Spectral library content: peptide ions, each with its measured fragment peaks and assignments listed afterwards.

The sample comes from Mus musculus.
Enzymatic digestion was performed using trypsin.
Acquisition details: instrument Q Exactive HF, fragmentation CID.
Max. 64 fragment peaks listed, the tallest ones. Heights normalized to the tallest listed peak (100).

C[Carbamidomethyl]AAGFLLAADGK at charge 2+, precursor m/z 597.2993
205.083 12
265.090 10
303.110 15 b3
319.161 17 y3
344.172 14
358.166 17
360.135 19 b4
372.164 11
372.707 11
380.224 17
390.199 24 y4
417.222 11
432.750 11
439.245 18
461.231 50 y5
479.208 24
480.271 11
483.784 11
490.170 14
494.644 13
515.255 10
520.275 12
546.284 22
550.286 10
552.342 11
555.327 17
556.809 11
563.219 10
573.337 22
574.314 51 y6
574.332 20
588.298 14 precursor-H2O++
588.792 12 precursor-NH3++
589.293 21
592.299 13
609.223 13
621.765 11
625.364 10
636.882 13
654.361 17
673.339 10
687.405 58 y7
688.361 15
695.260 10
702.904 11
717.338 14
720.366 11
731.335 10
732.428 12
738.907 11
747.381 18
757.438 13
775.441 18
781.349 10
809.408 15
836.410 10
837.471 12
878.458 18
891.492 90 y9
942.465 13
962.534 100 y10
962.558 22
976.402 14
1033.587 12 y11
Posterior probability: 99%

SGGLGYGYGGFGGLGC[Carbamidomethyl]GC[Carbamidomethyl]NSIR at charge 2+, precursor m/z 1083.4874
507.256 1 a6
535.251 3 b6
649.302 1 y5
707.335 1
737.323 2 b8-H2O
755.331 2 b8
812.362 2 b9
866.362 1 y7
869.388 2 b10
923.385 4 y8
926.397 2 y18++
1016.453 2 b11
1036.472 1 y9
1073.469 5 b12
1074.497 1
1150.511 4 y11
1243.568 1 b14
1411.638 3 y14
1631.712 1 y16
1794.770 3 y17
1851.792 4 y18
2021.896 2 y20
2147.940 8
2165.953 100 precursor
Posterior probability: 99%

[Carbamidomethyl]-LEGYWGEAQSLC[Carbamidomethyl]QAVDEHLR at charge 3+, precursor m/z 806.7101
142.125 9
272.160 27 a2
286.177 13
300.154 15 b2
357.178 11 b3
401.168 12
421.238 11
447.239 12
449.239 16
492.246 20 a4
511.294 9
514.168 9
520.240 21 b4
544.314 24
562.328 26
633.311 16
637.298 10
669.336 51 y5
675.410 22
678.326 11 a5
682.849 11
689.058 9
706.319 14 b5
723.353 10
735.403 11
763.346 9 b6
764.381 19
768.398 18 y6
788.427 17
797.453 12
839.445 27 y7
856.906 23 y15++
857.394 38
881.513 12
892.383 15 b7
925.291 11
948.958 13
963.426 14 b8
967.503 28 y8
1010.568 10
1104.622 12
1127.536 22 y9
1128.534 22 y9 13C
1610.809 27
1615.751 13
1726.935 54
1743.943 100
1811.919 21
1841.022 18
1857.014 42
1881.857 12 y16-NH3
1899.901 36
1954.103 22
1971.093 44
2061.950 17 y17
2118.974 65 y18
2134.161 29
2137.908 10
2204.206 73
2248.011 42 y19
2403.149 19
2415.598 26
2417.210 23
2419.126 40
Posterior probability: 85%
Other contenders: LE[Carbamidomethyl]GYWGEAQSLC[Carbamidomethyl]QAVDEHLR [5%]